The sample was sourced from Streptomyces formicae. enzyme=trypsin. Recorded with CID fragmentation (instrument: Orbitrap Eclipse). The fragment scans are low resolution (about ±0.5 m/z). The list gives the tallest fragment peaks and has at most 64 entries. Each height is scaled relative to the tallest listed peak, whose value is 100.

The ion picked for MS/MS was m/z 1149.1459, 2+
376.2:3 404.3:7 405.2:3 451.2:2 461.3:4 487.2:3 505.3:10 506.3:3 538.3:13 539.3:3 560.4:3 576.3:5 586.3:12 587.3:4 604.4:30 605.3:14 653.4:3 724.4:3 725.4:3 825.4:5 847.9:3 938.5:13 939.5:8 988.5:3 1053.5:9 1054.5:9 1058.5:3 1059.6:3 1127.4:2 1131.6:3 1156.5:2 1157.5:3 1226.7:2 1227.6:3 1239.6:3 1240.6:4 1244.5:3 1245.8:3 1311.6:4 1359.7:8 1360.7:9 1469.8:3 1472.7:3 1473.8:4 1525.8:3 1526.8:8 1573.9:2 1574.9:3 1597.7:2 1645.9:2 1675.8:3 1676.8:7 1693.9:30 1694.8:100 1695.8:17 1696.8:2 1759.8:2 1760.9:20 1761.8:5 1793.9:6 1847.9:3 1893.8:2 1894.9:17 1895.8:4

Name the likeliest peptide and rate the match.
#1 [TMTpro]-VTVPAGGTASVDLTADSK[TMTpro], probability 99%

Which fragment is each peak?
a1 376.2
b1 404.3
y1 451.2
b2-H2O 487.2
b2 505.3
b2 isotope 506.3
y2 538.3
y2 isotope 539.3
a3 576.3
b3-H2O 586.3
b3 604.4
b3 isotope 605.3
y3 653.4
y4 724.4
y5 825.4
y6 938.5
y6 isotope 939.5
y7 1053.5
b9 1058.5
b11-H2O 1226.7
b11-NH3 1227.6
y9 1239.6
b12 1359.7
b13 1472.7
y13 1525.8
b14 1573.9
y15-H2O 1675.8
y15-NH3 1676.8
y15 1693.9
b16 1759.8
y17 1893.8

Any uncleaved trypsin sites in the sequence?
Zero.

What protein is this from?
Peptidase S8/S53 domain-containing protein (KY5_5080, A0A291QEW0), residues 570 to 587.

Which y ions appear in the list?
y1, y2, y3, y4, y5, y6, y7, y9, y13, y15 and y17.

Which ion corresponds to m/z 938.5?
The ion at m/z 938.5 is y6, corresponding to the last 6 residues (LTADSK), charge 1+.